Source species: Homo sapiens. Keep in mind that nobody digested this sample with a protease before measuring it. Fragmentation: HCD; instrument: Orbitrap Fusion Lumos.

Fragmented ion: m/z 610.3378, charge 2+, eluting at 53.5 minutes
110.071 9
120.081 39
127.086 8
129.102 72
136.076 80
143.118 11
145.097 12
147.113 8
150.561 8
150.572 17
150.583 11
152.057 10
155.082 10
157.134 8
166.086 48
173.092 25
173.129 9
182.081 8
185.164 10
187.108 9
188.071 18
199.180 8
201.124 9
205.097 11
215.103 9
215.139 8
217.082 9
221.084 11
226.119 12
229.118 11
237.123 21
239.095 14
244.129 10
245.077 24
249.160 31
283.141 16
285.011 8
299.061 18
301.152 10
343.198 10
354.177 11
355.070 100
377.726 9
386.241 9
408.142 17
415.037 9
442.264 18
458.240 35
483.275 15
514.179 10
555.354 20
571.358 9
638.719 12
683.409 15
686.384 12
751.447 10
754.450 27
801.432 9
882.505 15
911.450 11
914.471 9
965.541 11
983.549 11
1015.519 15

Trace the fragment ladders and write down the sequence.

Precursor neutral mass is 1218.661 Da (m/z 610.3378, charge state 2+).

Here is the b series, read from the N-terminus and starting from a proton (1.007):
b2 215.103: +214.096 = tentatively D + V, order unknown
b3 343.198: +128.095 = K
b4 442.264: +99.066 = V
b5 555.354: +113.090 = L/I
b6 683.409: +128.055 = Q
b7 754.450: +71.041 = A
b8 882.505: +128.055 = Q
b9 983.549: +101.044 = T
From the end of the b ladder to the whole peptide (MH+, less water): 218.11 = tentatively A + F, order unknown

Putting the steps together: [214.096 Da]KVLQAQT[218.11 Da]. This is not a full sequence. Each L may be isoleucine.

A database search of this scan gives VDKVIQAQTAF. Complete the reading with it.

214.096 = VD (calculated 214.095)
218.11 = AF (calculated 218.106)
Peptide mass: 1218.661 Da (calculated).

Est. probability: 99%
Peak identities: 166.086 y1, 120.081 F immonium, 754.450 b7, 237.123 y2, 555.354 b5, 442.264 b4, 283.141 int. AQT-18, 683.409 b6, 483.275 b9-18^2+, 882.505 b8, 965.541 b9-18, 983.549 b9, 301.152 int. AQT, 343.198 b3, 215.103 b2, 377.726 b7^2+, 187.108 a2
Probably co-isolated: RTTLVDNNTW/2 at m/z 610.31, with 205.097 y1, 571.358 b5, 686.384 b6, 914.471 b8, 1015.519 b9